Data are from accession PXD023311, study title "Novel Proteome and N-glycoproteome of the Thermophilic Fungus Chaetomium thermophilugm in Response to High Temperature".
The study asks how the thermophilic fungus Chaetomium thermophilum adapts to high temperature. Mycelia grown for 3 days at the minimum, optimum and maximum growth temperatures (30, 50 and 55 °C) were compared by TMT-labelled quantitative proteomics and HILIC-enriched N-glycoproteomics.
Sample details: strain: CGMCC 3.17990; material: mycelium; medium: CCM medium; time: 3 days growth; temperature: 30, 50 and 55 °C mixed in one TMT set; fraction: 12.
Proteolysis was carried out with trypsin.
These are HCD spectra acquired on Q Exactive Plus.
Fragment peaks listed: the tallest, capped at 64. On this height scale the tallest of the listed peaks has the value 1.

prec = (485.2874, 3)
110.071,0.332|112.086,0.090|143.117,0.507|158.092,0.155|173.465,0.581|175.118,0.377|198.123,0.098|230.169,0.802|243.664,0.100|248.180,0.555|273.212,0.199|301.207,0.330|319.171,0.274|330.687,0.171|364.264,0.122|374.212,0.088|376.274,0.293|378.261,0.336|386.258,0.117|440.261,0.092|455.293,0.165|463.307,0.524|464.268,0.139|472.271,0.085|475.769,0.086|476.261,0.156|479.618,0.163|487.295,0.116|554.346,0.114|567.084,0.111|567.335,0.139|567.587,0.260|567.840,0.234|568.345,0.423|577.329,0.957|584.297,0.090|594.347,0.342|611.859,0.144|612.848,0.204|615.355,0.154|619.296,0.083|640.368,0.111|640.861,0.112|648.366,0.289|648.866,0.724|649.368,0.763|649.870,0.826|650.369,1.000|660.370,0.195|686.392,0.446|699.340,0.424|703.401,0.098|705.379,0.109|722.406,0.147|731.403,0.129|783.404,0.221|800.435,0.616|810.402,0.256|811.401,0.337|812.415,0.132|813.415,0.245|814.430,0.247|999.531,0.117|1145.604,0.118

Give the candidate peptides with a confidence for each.
[TMT6plex]-APK[TMT6plex]PGPQ[Deamidated]SGR
Reliability: strong, 95%
Close rivals: none found

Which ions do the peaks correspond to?
y1+ +R (175.118); y3+ +SG (319.171); y7+ (699.340); y9++ +PK[TMT6plex] (577.329); b1+ +[TMT6plex]-A (301.207); b3++ +PK[TMT6plex] (378.261); b5++ +PG (455.293); b7++ +PQ[Deamidated] (568.345); b8++ +S (611.859); b9++ +G (640.368); y1-NH3+ (158.092); a1+ (273.212); immonium R-NH3 (112.086); cleaved tag (230.169)

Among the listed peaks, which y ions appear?
y1, y3, y7 and y9.

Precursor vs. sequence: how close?
That is an error of -3.5 ppm, since the calculated m/z is 485.2891.